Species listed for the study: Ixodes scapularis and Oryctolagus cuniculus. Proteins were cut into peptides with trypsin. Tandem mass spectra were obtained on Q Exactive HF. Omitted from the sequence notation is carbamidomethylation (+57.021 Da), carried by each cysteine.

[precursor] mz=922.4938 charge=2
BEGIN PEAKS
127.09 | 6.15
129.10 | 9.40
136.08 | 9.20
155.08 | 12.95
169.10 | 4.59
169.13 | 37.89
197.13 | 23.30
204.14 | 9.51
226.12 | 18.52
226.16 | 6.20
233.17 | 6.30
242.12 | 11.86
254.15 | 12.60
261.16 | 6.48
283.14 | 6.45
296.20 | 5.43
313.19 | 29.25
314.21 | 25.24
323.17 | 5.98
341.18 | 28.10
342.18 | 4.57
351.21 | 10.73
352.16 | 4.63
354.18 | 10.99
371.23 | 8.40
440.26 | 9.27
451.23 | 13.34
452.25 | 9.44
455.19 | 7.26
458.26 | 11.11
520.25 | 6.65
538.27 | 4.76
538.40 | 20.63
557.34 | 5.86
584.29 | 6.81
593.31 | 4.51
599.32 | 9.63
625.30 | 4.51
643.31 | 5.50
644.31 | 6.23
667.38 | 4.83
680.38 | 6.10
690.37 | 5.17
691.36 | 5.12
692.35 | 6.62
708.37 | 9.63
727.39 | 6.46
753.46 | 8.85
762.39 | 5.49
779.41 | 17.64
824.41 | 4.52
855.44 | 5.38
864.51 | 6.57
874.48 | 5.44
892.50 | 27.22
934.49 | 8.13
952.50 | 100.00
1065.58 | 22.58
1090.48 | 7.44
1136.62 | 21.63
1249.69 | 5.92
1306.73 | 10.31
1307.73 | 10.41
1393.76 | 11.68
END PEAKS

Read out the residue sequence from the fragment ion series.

The precursor sits at m/z 922.4938 with charge 2+, so the neutral mass is 1842.973 Da.

y fragments, read from the C-terminus, starting with one water and one proton (19.018):
y2 204.14: +185.12 = a mass that would fit G + K
y3 351.21: +147.07 = F
y4 452.25: +101.04 = T
y5 599.32: +147.07 = F
y6 727.39: +128.07 = Q
y? 855.44: +128.05 = a mass that would fit Q, or A + G
y? 952.50: +97.06 = P
y? 1065.58: +113.08 = L/I
y? 1136.62: +71.04 = A
y? 1249.69: +113.07 = L/I
y? 1306.73: +57.04 = G
y? 1393.76: +87.03 = S
What remains between the final y ion and the whole peptide (MH+)? 450.22 = an unassigned stretch

b series, N-terminal residue first, counted from a proton (1.007):
b2 169.10: +168.09 = a mass that would fit A + P
b3 226.12: +57.02 = G
b4 323.17: +97.05 = P
b5 451.23: +128.06 = Q
b6 538.27: +87.04 = S
b8 708.37: +170.10 = a mass that would fit A + V, or G + L/I
b9 779.41: +71.04 = A
b10 892.50: +113.09 = L/I

These steps get as far as (168.09 Da)GPQSGLALP(128.05 Da)QFTF(185.12 Da), leaving the gaps open. L stands for leucine or isoleucine, which have the same mass.

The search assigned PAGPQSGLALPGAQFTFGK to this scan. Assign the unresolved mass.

The gap of 168.09 is PA, calculated 168.090.
The gap of 128.05 is GA, calculated 128.059.
The gap of 185.12 is GK, calculated 185.116.
Its calculated mass is 1842.963 Da, and the precursor gives 1842.973.

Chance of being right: 0.99
Annotated peaks:
204.14	y(2) +GK
351.21	y(3) +F
452.25	y(4) +T
599.32	y(5) +F
727.39	y(6) +Q
855.44	y(8) +GA
952.50	y(9) +P
1065.58	y(10) +L
1136.62	y(11) +A
1249.69	y(12) +L
1306.73	y(13) +G
1393.76	y(14) +S
169.10	b(2) +PA
226.12	b(3) +G
323.17	b(4) +P
451.23	b(5) +Q
538.27	b(6) +S
708.37	b(8) +GL
779.41	b(9) +A
892.50	b(10) +L
129.10	y(1)-H2O
934.49	y(9)-H2O
520.25	b(6)-H2O
690.37	b(8)-H2O
762.39	b(9)-NH3
874.48	b(10)-H2O
680.38	a(8)
127.09	GP-CO internal
155.08	GP internal
283.14	GPQ internal
354.18	AGPQ internal
1307.73	y(13) isotope